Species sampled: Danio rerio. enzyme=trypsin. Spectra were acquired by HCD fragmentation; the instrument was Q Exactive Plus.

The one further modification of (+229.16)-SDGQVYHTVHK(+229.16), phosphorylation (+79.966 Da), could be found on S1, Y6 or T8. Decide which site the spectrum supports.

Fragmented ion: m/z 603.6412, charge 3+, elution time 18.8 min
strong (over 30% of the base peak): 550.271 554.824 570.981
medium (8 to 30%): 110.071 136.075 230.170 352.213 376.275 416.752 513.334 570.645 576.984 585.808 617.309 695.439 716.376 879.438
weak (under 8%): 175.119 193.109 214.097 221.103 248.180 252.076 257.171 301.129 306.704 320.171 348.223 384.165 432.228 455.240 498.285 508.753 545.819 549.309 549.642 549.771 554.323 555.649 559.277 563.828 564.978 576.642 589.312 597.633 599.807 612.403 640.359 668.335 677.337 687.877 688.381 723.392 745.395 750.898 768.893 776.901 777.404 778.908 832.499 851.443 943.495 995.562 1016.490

The modified residue is T8: (+229.16)-SDGQVYHT(+79.97)VHK(+229.16). When tested against b7^2+ at 508.753, b6 at 879.438 and b7 at 1016.490, the placement at T8 holds and the placement at Y6 does not. For b4 at 617.309, b5 at 716.376 and b6 at 879.438, T8 gives a match and placement on S1 gives none.

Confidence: 99%
What each peak is: 376.28 (y1), 513.33 (y2), 257.17 (y2^2+), 612.40 (y3), 306.70 (y3^2+), 432.23 (b2), 617.31 (b4), 716.38 (b5), 879.44 (b6), 1016.49 (b7), 508.75 (b7^2+), 695.44 (y4-H3PO4), 348.22 (y4-H3PO4^2+), 832.50 (y5-H3PO4), 416.75 (y5-H3PO4^2+), 995.56 (y6-H3PO4), 498.29 (y6-H3PO4^2+), 640.36 (y9-H3PO4^2+), 550.27 (b8-H3PO4^2+), 599.81 (b9-H3PO4^2+), 668.34 (b10-H3PO4^2+), 589.31 (a4), 688.38 (a5), 851.44 (a6), 570.98 (precursor-H3PO4^3+), 597.63 (precursor-H2O^3+), 301.13 (internal YH), 110.07 (imm. H), 136.08 (imm. Y), 230.17 (tag ion)